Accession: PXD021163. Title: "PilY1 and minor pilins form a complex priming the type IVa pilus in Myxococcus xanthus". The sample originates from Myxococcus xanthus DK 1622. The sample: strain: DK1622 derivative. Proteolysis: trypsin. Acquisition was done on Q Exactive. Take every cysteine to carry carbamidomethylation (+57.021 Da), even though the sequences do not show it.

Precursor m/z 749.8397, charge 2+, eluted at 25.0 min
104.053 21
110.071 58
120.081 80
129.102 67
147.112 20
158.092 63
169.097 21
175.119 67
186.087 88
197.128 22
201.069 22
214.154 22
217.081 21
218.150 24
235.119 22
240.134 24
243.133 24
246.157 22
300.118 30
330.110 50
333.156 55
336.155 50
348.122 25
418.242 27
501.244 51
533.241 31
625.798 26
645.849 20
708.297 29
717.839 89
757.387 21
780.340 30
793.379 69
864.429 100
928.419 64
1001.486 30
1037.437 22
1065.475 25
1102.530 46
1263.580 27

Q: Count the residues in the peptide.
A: Its length is 13 residues.

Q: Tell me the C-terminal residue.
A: Arginine, i.e. R.

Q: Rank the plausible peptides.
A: NAFTHAM(+15.99)YEAATR (99%)

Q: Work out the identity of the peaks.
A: 175.119 [y(1) +R], 418.242 [y(4) +AAT], 928.419 [y(8)], 1065.475 [y(9) +H], 533.241 [y(9)²⁺], 186.087 [b(2) +NA], 333.156 [b(3) +F], 793.379 [y(7)-CH4SO], 1001.486 [y(9)-CH4SO], 501.244 [y(9)-CH4SO²⁺], 1102.530 [y(10)-CH4SO], 158.092 [a(2)], 717.839 [p-CH4SO²⁺], 104.053 [Imm-M], 110.071 [Imm-H], 120.081 [Imm-F]

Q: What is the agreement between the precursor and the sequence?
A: The mass error is -1.5 ppm, as the calculated m/z is 749.8408.

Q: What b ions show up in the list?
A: b2 and b3.